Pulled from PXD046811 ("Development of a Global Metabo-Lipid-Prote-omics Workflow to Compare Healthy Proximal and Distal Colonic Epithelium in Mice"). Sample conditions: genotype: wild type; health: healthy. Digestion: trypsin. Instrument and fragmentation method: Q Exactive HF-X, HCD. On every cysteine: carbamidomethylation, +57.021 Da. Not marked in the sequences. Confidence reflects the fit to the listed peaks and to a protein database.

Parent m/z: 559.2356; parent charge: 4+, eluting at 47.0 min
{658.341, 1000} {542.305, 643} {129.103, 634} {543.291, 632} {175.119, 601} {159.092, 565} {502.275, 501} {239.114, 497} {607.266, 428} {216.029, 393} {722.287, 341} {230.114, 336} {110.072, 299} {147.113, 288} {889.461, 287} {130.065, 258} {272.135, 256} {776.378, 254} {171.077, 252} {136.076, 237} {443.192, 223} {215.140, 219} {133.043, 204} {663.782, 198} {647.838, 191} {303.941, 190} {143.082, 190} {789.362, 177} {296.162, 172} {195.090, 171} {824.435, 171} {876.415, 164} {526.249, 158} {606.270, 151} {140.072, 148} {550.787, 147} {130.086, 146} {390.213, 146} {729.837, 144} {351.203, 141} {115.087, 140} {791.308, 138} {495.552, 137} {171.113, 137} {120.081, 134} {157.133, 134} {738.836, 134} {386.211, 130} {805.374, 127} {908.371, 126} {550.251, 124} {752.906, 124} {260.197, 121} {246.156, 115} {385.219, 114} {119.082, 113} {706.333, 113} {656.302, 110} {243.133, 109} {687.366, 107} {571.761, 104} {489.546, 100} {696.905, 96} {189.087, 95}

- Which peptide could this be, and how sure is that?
  THTGEKPYHCDWDGCGWK
Estimated confidence: high

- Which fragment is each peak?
  110.07 imm. H, 129.10 y1-H2O, 130.09 y1-NH3, 133.04 imm. C(cam), 136.08 imm. Y, 147.11 y1, 159.09 imm. W, 239.11 b2, 390.21 y3, 526.25 b9^2+, 550.25 y4, 606.27 b10^2+, 607.27 y5, 663.78 b11^2+, 722.29 y6, 908.37 y7